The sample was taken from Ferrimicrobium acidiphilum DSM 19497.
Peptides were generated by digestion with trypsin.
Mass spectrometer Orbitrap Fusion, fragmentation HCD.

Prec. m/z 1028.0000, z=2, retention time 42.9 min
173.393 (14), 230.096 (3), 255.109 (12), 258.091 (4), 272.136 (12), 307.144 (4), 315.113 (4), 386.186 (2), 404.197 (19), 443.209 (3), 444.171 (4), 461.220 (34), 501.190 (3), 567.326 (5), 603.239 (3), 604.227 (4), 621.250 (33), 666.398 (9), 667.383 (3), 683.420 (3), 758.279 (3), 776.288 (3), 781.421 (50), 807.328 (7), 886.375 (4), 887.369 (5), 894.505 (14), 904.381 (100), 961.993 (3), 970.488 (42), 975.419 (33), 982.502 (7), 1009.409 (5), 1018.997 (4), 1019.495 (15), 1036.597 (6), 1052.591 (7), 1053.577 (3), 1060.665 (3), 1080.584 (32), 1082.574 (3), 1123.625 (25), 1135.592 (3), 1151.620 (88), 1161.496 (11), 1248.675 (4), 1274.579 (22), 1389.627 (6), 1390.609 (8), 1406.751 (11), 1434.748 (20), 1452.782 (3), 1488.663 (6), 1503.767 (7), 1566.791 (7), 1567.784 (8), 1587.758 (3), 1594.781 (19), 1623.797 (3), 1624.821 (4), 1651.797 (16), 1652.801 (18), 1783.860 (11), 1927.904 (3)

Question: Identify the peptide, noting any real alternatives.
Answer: DRPVVVDLWAPWC[+57.0215]GPC[+57.0215]K
Conf.: near certain

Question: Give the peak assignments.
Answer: 230.096 = int PC[+57.0215]-CO, 255.109 = b2-NH3, 258.091 = int PC[+57.0215], 272.136 = b2, 307.144 = y2, 315.113 = int C[+57.0215]GP, 386.186 = y3-H2O, 404.197 = y3, 443.209 = y4-H2O, 444.171 = int PWC[+57.0215], 461.220 = y4, 501.190 = int PWC[+57.0215]G, 567.326 = b5, 604.227 = y5-NH3, 621.250 = y5, 666.398 = b6, 758.279 = int PWC[+57.0215]GPC[+57.0215], 781.421 = b7, 807.328 = y6, 894.505 = b8, 904.381 = y7, 970.488 = y16^2+, 975.419 = y8, 1018.997 = precursor-H2O^2+, 1019.495 = precursor-NH3^2+, 1052.591 = a9, 1080.584 = b9, 1123.625 = a10, 1151.620 = b10, 1161.496 = y9, 1248.675 = b11, 1274.579 = y10, 1406.751 = a12, 1434.748 = b12, 1488.663 = y12, 1566.791 = a13, 1567.784 = a13 13C, 1587.758 = y13, 1594.781 = b13, 1651.797 = b14, 1652.801 = b14 13C, 1783.860 = y15